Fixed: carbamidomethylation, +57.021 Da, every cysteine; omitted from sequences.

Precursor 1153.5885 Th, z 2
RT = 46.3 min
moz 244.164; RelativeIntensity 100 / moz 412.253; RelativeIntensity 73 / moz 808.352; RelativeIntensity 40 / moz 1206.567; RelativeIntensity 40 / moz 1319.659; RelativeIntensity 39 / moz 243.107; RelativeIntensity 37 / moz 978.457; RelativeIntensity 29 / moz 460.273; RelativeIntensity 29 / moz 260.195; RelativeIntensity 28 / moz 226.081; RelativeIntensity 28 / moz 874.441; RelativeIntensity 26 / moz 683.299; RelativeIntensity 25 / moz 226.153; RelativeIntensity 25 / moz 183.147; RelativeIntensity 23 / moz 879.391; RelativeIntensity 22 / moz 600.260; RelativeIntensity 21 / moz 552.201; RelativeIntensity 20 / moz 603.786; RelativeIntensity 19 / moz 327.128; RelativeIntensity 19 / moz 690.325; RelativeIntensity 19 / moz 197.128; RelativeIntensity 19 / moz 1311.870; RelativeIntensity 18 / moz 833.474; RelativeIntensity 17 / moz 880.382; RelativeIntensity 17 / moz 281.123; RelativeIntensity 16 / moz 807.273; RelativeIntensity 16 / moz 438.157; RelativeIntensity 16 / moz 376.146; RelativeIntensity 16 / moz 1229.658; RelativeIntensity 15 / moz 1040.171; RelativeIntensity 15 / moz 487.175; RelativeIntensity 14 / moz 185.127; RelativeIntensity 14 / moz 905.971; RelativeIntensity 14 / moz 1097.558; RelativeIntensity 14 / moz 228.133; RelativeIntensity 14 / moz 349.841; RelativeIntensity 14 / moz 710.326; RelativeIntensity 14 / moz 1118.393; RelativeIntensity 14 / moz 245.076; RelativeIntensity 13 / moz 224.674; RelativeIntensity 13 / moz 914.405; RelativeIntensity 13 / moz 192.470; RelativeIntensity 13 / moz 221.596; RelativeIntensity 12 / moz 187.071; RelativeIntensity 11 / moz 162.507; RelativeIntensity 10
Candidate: DENQLHAAVVELIALDDAEIK
Probability correct: 99%
Also possible: none
Modifications: none | Formula: C100H164N26O36 | Calculated monoisotopic mass: 2305.1802 Da | Precursor error: -7.7 ppm | Intensity explained: 35% | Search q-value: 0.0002 | From protein: FeS assembly protein SufB (Fjoh_1184, A5FKQ8) | Location: 247-267 | Observed mass: 2305.162 Da | Residues whose order the peaks leave open: D1-E2, N3-Q4, H6-A7, A14-L15, A18-E19, I20-K21
Fragment assignments: b2 = 245.076, y2 = 260.195, y4 = 460.273, b4 = 487.175, b5 = 600.260, b11^2+ = 603.786, y6 = 690.325, b7 = 808.352, y8 = 874.441, b8 = 879.391, b9 = 978.457, b11 = 1206.567, y11 = 1229.658, b12 = 1319.659

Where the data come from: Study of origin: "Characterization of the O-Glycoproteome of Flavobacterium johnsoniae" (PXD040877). Sampled organism(s): Flavobacterium johnsoniae UW101. Recorded for this sample: strain: UW101; material: soluble fraction; extract: SDS-PAGE gel bands, trypsin digest. Protein digestion was performed with trypsin. Instrument | Orbitrap Fusion Lumos.